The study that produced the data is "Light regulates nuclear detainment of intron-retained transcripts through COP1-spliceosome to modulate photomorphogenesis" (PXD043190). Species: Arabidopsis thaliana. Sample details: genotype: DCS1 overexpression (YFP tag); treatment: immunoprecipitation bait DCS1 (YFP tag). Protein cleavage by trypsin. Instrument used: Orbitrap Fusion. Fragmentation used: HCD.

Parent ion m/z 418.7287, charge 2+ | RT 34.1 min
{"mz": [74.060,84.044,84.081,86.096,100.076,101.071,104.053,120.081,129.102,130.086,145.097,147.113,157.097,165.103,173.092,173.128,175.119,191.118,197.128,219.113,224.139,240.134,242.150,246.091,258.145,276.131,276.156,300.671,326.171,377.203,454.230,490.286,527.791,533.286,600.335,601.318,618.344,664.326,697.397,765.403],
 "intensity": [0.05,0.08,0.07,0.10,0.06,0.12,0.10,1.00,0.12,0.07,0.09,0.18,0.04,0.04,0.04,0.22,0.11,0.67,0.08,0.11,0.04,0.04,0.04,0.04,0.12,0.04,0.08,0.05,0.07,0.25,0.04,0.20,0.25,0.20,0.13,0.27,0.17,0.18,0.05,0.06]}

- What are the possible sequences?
  AFQLTEK, high

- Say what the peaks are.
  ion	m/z
imm T	74.060
imm E-H2O	84.044
imm K-NH3	84.081
imm L/I	86.096
imm Q	101.071
imm F	120.081
y1-H2O	129.102
y1-NH3	130.086
y1	147.113
a2	191.118
b2	219.113
int QL	242.150
y2-H2O	258.145
y2	276.156
y5-H2O(2+)	300.671
y3	377.203
y4	490.286
y5-H2O	600.335
y5-NH3	601.318
y5	618.344

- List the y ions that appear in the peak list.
  y1, y2, y3, y4 and y5.